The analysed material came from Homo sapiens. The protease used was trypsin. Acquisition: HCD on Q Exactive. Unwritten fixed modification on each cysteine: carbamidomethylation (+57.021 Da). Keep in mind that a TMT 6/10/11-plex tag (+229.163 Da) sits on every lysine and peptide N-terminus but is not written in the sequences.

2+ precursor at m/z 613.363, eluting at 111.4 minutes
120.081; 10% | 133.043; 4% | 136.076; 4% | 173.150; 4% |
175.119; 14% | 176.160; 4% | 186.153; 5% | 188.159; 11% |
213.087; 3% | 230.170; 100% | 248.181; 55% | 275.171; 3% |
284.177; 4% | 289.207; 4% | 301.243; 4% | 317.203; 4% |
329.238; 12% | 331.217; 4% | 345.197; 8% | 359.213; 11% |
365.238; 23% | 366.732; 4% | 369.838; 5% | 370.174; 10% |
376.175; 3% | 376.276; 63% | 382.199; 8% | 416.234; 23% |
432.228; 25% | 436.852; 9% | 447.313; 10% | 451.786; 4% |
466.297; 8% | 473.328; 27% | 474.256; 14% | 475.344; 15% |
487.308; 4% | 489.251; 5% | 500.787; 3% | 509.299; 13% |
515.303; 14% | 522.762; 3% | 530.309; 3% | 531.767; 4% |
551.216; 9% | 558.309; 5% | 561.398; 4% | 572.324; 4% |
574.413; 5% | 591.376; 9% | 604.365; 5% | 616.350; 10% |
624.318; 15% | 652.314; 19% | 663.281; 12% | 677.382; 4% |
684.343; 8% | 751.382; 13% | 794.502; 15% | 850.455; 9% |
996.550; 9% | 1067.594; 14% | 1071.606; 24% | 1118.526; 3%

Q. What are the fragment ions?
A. 376.276 (y1 +K); 475.344 (y2 +V); 574.413 (y3 +V); 794.502 (y5 +GY); 317.203 (b1 +S); 432.228 (b2 +D); 489.251 (b3 +G); 652.314 (b4 +Y); 751.382 (b5 +V); 850.455 (b6 +V); 289.207 (a1); 624.318 (a4); 136.076 (immonium Y); 230.170 (intact tag)

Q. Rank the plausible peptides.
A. SDGYVVK 0.99

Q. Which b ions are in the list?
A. b1, b2, b3, b4, b5 and b6.

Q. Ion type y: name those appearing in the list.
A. y1, y2, y3 and y5.